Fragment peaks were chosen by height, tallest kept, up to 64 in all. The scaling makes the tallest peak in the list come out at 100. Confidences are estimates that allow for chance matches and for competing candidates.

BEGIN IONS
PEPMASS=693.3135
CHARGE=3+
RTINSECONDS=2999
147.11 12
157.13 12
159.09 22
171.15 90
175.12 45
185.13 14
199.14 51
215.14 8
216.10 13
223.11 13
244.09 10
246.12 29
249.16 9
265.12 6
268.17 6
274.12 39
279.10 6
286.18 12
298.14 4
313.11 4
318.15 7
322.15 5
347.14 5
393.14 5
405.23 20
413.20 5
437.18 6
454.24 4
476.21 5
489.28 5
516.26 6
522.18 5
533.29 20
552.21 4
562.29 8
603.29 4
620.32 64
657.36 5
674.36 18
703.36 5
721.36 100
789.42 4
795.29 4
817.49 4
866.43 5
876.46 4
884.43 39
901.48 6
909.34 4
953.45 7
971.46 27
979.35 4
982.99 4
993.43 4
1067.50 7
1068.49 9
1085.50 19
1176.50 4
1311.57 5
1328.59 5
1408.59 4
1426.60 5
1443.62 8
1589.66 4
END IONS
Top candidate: VVSWYDNENSYTSQMVR
Confidence: 0.99
PTMs: none
Chemical formula: C90H132N24O31S
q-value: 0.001
Peak labels: imm(W) at 159.09 | a2 at 171.15 | y1 at 175.12 | b2 at 199.14 | int. SQ at 216.10 | int. NE at 244.09 | int. SW-28 at 246.12 | int. YT at 265.12 | b3-18 at 268.17 | int. SW at 274.12 | int. YD at 279.10 | b3 at 286.18 | int. SQM at 347.14 | int. YDN at 393.14 | y3 at 405.23 | int. SWY at 437.18 | b4-18 at 454.24 | y4-17 at 516.26 | int. YDNE at 522.18 | y4 at 533.29 | int. SWYD at 552.21 | y5-17 at 603.29 | y5 at 620.32 | y6-18 at 703.36 | y6 at 721.36 | y7 at 884.43 | y8-18 at 953.45 | y8 at 971.46 | b8 at 993.43 | y9-18 at 1067.50 | y9-17 at 1068.49 | y9 at 1085.50 | b10-18 at 1176.50 | y11-17 at 1311.57 | y11 at 1328.59 | y12-17 at 1426.60 | y12 at 1443.62 | y13-17 at 1589.66

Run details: Enzymatic digestion was performed using trypsin. Instrument used: Q Exactive HF.